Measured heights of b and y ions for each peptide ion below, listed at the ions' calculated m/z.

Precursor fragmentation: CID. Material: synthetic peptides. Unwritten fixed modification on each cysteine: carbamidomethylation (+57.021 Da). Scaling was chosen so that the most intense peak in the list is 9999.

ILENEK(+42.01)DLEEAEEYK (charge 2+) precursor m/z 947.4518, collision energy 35
[310.176, 1500] y2
[356.218, 700] b3
[439.219, 1999] y3
[442.722, 100] b7++
[470.261, 300] b4
[499.264, 300] b8++
[505.737, 100] y8++
[568.261, 3401] y4
[599.304, 1600] b5
[628.306, 600] b10++
[639.298, 6098] y5
[648.304, 500] y10++
[663.825, 500] b11++
[712.825, 600] y11++
[728.346, 300] b12++
[768.341, 7001] y6
[769.409, 3701] b6
[769.846, 1100] y12++
[834.368, 3401] y13++
[874.399, 1400] b14++
[884.436, 2500] b7
[890.910, 2600] y14++
[897.384, 6498] y7
[997.520, 1700] b8
[1010.468, 2900] y8
[1125.495, 9999] y9
[1126.563, 4599] b9
[1255.605, 2700] b10
[1295.600, 7499] y10
[1326.642, 2099] b11
[1424.643, 2300] y11
[1455.685, 2300] b12
[1538.686, 2500] y12
[1584.728, 1899] b13
[1667.728, 1200] y13
[1747.791, 1100] b14

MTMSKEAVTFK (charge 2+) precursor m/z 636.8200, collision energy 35
[233.095, 1200] b2
[283.171, 100] y5++
[294.181, 2300] y2
[354.656, 400] b6++
[364.136, 600] b3
[390.175, 100] b7++
[395.229, 4099] y3
[411.740, 400] y7++
[439.709, 600] b8++
[451.168, 1100] b4
[455.256, 1000] y8++
[490.233, 300] b9++
[494.297, 1800] y4
[520.776, 9999] y9++
[563.767, 1000] b10++
[565.334, 3300] y5
[571.300, 6801] y10++
[579.263, 1800] b5
[694.377, 7001] y6
[708.305, 1200] b6
[779.343, 1200] b7
[822.472, 2900] y7
[878.411, 3501] b8
[909.504, 7001] y8
[979.459, 2500] b9
[1040.544, 4499] y9
[1126.527, 1999] b10
[1141.592, 1700] y10

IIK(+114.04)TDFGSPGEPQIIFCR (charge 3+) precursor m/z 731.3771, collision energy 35
[227.175, 200] b2
[235.160, 100] b3++
[298.155, 100] y4++
[335.150, 400] y2
[354.697, 100] y5++
[416.732, 100] b6++
[467.252, 9999] y7++
[469.313, 1100] b3
[482.218, 2400] y3
[488.759, 300] b8++
[531.774, 300] y8++
[537.285, 300] b9++
[560.284, 200] y9++
[565.796, 300] b10++
[570.361, 400] b4
[595.302, 3200] y4
[608.811, 9301] y10++
[630.317, 2600] b11++
[652.327, 900] y11++
[678.843, 300] b12++
[680.838, 600] y12++
[685.388, 900] b5
[708.386, 2500] y5
[742.873, 200] b13++
[754.372, 700] y13++
[799.415, 2400] b14++
[811.885, 200] y14++
[832.456, 600] b6
[836.445, 800] y6
[855.957, 1000] b15++
[862.409, 2400] y15++
[889.478, 500] b7
[929.491, 400] b16++
[933.497, 3999] y7
[976.510, 3899] b8
[983.478, 3899] y16++
[1009.506, 500] b17++
[1040.020, 400] y17++
[1062.540, 100] y8
[1119.562, 300] y9
[1130.584, 100] b10
[1216.614, 500] y10
[1259.627, 2800] b11

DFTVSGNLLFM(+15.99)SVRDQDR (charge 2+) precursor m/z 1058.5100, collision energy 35
[418.204, 2881] y3
[533.231, 508] y4
[698.356, 170] y11++
[783.888, 170] y13++
[788.401, 170] y6
[827.404, 339] y14++
[834.399, 508] b8
[875.433, 170] y7
[876.939, 339] y15++
[927.462, 508] y16++
[947.483, 508] b9
[971.454, 339] b17++
[1000.997, 9999] y17++
[1022.468, 339] y8
[1583.789, 508] b14
[1698.816, 2373] b15
[1826.874, 170] b16
[1941.901, 1694] b17

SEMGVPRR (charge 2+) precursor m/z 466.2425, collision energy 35
[175.119, 1400] y1
[217.082, 1300] b2
[264.174, 200] y4++
[292.685, 400] y5++
[331.220, 200] y2
[348.122, 700] b3
[358.205, 9999] y6++
[405.144, 1000] b4
[422.727, 800] y7++
[428.273, 3401] y3
[504.212, 400] b5
[527.341, 200] y4
[584.363, 1000] y5
[601.265, 100] b6
[715.403, 500] y6
[757.366, 1200] b7

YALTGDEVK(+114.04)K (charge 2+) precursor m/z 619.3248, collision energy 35
[235.108, 3999] b2
[348.192, 1500] b3
[389.251, 1899] y2
[395.209, 200] y6++
[445.733, 800] y7++
[449.239, 1500] b4
[488.319, 1600] y3
[502.275, 8798] y8++
[506.261, 500] b5
[537.793, 1000] y9++
[732.389, 2199] y5
[750.330, 400] b7
[789.410, 9501] y6
[849.399, 500] b8
[890.458, 9999] y7
[1003.542, 3601] y8
[1074.579, 400] y9
[1091.537, 2099] b9